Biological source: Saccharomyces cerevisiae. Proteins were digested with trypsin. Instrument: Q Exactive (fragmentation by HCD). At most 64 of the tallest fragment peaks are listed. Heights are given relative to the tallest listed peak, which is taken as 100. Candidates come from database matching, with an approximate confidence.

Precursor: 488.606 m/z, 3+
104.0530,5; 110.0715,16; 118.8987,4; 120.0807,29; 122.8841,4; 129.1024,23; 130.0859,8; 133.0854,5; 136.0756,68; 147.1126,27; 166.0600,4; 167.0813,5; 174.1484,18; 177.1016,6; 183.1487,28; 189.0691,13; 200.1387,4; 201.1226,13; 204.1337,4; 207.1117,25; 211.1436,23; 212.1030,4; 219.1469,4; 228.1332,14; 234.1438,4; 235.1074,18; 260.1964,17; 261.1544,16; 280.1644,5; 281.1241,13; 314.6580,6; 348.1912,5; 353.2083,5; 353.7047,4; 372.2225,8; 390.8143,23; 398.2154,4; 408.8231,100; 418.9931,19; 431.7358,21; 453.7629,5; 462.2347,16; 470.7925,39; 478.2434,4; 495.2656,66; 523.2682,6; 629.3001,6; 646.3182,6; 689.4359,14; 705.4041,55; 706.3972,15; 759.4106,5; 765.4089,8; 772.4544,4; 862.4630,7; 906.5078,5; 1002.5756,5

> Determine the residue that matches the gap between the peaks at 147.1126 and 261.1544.
Gap of 114.0418 observed, consistent with residue mass 114.0429 for asparagine (N).

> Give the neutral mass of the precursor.
Subtract 1.00728 from the m/z and multiply the result by 3: 1462.796 Da.

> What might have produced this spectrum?
YAINPSLPLPHNK
Probability: 99%
Alternatives: -

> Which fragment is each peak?
110.0715 Imm-H, 129.1024 y1-18, 130.0859 y1-17, 136.0756 Imm-Y, 147.1126 y1, 207.1117 a2, 235.1074 b2, 261.1544 y2, 348.1912 b3, 353.2083 y6^2, 398.2154 y3, 462.2347 b4, 478.2434 y4-17, 495.2656 y4, 629.3001 b6-17, 646.3182 b6, 705.4041 y6, 759.4106 b7, 1002.5756 y9

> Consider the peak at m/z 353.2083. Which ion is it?
That's y6^2 at m/z 353.2083, in other words the last 6 residues (PLPHNK), charge 2+.

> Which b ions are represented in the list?
b2, b3, b4, b6 and b7.